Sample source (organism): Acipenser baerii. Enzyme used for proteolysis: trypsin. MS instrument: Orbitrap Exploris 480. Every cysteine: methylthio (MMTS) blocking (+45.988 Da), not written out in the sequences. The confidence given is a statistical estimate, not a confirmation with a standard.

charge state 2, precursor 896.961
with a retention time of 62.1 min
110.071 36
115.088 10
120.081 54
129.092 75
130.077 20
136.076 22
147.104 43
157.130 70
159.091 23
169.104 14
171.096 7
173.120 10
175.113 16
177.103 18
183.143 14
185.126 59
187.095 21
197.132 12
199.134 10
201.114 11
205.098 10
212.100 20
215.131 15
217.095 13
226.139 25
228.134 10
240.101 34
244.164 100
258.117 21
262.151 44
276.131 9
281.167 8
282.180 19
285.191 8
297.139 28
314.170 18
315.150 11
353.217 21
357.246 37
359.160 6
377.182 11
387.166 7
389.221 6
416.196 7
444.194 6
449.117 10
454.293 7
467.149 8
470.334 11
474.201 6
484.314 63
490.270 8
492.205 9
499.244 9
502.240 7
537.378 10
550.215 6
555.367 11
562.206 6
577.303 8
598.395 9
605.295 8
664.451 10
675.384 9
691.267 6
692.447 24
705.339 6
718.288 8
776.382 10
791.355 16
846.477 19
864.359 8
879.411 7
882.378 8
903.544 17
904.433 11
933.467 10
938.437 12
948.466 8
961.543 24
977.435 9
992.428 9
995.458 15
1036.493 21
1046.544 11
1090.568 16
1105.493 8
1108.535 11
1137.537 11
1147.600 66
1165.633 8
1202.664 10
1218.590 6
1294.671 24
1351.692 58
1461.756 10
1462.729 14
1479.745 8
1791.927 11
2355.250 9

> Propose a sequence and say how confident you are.
ALEQGFGEDTFQILPK
Conf.: 99%

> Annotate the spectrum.
120.081	imm. F
185.126	b2
244.164	y2
314.170	b3
357.246	y3
377.182	int. TFQ
470.334	y4
492.205	int. DTFQ
499.244	b5
598.395	y5
961.543	y8
1090.568	y9
1147.600	y10
1294.671	y11
1351.692	y12
1461.756	y13-H2O
1462.729	y13-NH3
1479.745	y13

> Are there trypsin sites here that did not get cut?
Zero.

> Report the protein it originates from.
Protein AMBP (EOD39_19820, A0A444U0C9, Acipenser ruthenus), residues 35 to 50; number of other genes with the same peptide: 1.

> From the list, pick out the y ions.
y2, y3, y4, y5, y8, y9, y10, y11, y12 and y13.